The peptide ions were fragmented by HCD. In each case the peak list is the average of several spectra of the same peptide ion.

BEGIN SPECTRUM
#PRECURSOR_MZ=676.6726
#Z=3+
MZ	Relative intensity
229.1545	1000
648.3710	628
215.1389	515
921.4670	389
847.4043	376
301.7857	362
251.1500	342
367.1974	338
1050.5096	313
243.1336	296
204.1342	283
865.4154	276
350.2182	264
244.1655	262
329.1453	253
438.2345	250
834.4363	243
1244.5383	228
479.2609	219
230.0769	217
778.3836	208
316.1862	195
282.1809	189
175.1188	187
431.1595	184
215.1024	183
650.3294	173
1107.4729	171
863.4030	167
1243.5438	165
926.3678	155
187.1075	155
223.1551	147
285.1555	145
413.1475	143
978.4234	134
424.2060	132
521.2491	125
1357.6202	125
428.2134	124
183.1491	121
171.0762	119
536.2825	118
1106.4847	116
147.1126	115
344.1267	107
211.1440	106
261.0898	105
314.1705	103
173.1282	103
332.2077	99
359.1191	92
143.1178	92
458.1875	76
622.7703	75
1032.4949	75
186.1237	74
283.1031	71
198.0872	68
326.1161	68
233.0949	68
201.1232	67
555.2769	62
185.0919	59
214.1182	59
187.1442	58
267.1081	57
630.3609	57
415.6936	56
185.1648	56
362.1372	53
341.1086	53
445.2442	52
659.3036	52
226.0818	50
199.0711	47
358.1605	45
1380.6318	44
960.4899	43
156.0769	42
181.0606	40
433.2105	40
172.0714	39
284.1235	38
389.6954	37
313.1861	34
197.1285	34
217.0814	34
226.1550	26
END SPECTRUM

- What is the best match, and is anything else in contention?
  HLVEGNQSLESGEPLAYGK (0.99)

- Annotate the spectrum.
  147.1126: y1
172.0714: int(GN)
173.1282: int(SL-28)
183.1491: int(PL-28)
186.1237: y2-18
187.1075: y2-17
199.0711: int(ES-18)
201.1232: int(SL)
204.1342: y2
211.1440: int(PL)
215.1389: int(LE-28)
217.0814: int(ES)
223.1551: a2
243.1336: int(LE)
251.1500: b2
282.1809: int(PLA)
284.1235: int(GEP)
332.2077: b3-18
350.2182: b3
367.1974: y3
389.6954: b7^2
424.2060: b8-18^2
433.2105: b8^2
438.2345: y4
445.2442: int(PLAY)
479.2609: b4
536.2825: b5
648.3710: y6
650.3294: b6
778.3836: b7
834.4363: y8
847.4043: b8-18
865.4154: b8
921.4670: y9
960.4899: b9-18
1032.4949: y10-18
1050.5096: y10
1380.6318: b13

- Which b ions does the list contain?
  b2, b3, b4, b5, b6, b7, b8 and b13.

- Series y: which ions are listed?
  y1, y2, y3, y4, y6, y8, y9 and y10.